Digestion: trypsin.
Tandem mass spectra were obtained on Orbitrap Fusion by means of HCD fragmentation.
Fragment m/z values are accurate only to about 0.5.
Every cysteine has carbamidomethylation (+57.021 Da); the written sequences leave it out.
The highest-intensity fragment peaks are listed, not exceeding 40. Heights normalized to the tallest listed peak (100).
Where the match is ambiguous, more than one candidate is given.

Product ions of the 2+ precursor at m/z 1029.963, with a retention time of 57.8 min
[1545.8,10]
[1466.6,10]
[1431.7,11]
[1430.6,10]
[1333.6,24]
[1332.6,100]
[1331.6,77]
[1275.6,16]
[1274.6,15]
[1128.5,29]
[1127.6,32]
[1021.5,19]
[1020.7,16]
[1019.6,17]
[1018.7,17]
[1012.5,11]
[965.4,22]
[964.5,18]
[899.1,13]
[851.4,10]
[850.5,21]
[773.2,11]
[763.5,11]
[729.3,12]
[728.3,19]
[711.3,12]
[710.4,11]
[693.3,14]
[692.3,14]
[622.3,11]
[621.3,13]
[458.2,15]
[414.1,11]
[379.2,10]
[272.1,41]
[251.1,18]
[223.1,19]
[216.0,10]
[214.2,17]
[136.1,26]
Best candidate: SYYTNVGFYNSAAYGEPR (0.99)
Molecular formula: C94H127N23O30 | Calculated monoisotopic mass: 2057.9119 Da | Matched intensity: 52% | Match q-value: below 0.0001 | Order not shown by the fragments: S1-Y2, G15-E16, P17-R18
Fragment assignments: {"272.1": "y2", "458.2": "y4", "621.3": "y5", "692.3": "y6", "763.5": "y7", "850.5": "y8", "964.5": "y9", "1127.6": "y10", "1274.6": "y11", "1331.6": "y12", "1430.6": "y13", "773.2": "y14(2+)", "251.1": "b2", "414.1": "b3", "728.3": "b6", "710.4": "b6-H2O", "711.3": "b6-NH3", "223.1": "a2", "136.1": "Y immonium", "851.4": "y8 13C", "1431.7": "y13 13C"}